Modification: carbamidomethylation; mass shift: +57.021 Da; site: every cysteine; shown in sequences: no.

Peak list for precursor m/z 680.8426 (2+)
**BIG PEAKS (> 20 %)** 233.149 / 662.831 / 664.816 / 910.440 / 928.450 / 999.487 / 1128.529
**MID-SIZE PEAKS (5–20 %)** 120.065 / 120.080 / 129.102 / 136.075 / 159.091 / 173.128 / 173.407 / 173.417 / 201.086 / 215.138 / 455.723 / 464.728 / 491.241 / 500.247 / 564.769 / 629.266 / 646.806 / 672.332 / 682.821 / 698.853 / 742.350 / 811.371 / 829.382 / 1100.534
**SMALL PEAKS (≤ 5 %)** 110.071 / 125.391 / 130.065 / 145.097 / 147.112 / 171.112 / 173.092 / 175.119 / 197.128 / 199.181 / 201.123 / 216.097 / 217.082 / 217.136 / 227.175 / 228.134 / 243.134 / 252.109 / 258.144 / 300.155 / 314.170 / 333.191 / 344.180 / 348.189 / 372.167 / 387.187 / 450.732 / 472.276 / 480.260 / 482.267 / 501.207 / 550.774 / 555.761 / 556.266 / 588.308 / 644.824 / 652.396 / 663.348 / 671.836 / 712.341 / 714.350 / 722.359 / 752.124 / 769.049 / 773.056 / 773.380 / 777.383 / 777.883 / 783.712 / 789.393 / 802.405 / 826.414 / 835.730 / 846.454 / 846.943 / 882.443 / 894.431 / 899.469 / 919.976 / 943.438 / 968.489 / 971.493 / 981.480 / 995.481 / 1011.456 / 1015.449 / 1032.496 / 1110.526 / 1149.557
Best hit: AYHEQLSVAEIT
Match probability: 99%
Could also be: none
Precursor error: +2.6 ppm
Share of listed intensity explained: 62%
Cleavages seen: 9 of 11
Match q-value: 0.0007
Measured neutral mass: 1359.671 Da
Residues the ladder does not order: A1-H3
Identified fragments: 1128.53 (b10), 999.49 (b9), 910.44 (b8-H2O), 928.45 (b8), 233.15 (y2), 742.35 (b6), 829.38 (b7), 201.09 (int AE), 811.37 (b7-H2O), 500.25 (b9(2+)), 629.27 (b5), 215.14 (y2-H2O), 120.07 (y1), 455.72 (b8-H2O(2+)), 136.08 (immonium Y), 491.24 (b9-H2O(2+)), 464.73 (b8(2+)), 672.33 (prec-NH3(2+)), 564.77 (b10(2+)), 173.13 (int LS-CO), 1100.53 (a10), 110.07 (immonium H), 173.09 (int AE-CO), 201.12 (int LS), 501.21 (b4), 243.13 (int EI), 1110.53 (b10-H2O), 981.48 (b9-H2O), 300.16 (int VAE), 171.11 (int VA), 314.17 (int AEI), 671.84 (prec-H2O(2+)), 556.27 (b10-H2O(2+) iso1), 387.19 (int SVAE), 344.18 (y3-H2O), 372.17 (b3), 258.14 (int SVA), 555.76 (b10-H2O(2+)), 971.49 (y9-H2O)

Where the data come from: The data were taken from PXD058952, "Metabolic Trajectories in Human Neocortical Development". This one is from Homo sapiens. Peptides were produced with trypsin as the protease. For these measurements the instrument was Orbitrap Fusion and fragmentation was done by HCD.